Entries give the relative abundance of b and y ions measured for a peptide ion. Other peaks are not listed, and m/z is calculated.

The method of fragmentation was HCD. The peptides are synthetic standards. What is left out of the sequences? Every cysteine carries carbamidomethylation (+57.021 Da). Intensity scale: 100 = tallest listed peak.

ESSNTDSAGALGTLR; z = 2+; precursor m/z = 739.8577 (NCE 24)
175.119: 10 y1
217.082: 8 b2
288.203: 9 y2
304.114: 3 b3
389.251: 10 y3
418.157: 10 b4
446.272: 64 y4
519.205: 11 b5
531.283: 2 y11++
559.356: 45 y5
588.304: 5 y12++
630.393: 20 y6
631.820: 12 y13++
634.231: 8 b6
675.336: 5 y14++
687.415: 100 y7
721.263: 4 b7
758.452: 49 y8
792.301: 8 b8
845.484: 69 y9
849.322: 2 b9
920.359: 5 b10
960.511: 81 y10
1033.443: 6 b11
1061.559: 42 y11
1090.465: 1 b12
1175.601: 14 y12
1262.634: 9 y13

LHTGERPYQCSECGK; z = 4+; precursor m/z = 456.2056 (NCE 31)
147.113: 35 y1
204.134: 39 y2
251.150: 100 b2
347.685: 8 b6++
352.198: 8 b3
364.165: 70 y3
477.743: 57 b8++
493.208: 49 y4
541.773: 57 b9++
580.240: 51 y5
621.788: 5 b10++
740.270: 27 y6

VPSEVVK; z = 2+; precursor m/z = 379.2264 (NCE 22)
147.113: 2 y1
197.128: 4 b2
329.692: 100 y6++
413.203: 2 b4
512.271: 3 b5
561.324: 14 y5
658.377: 42 y6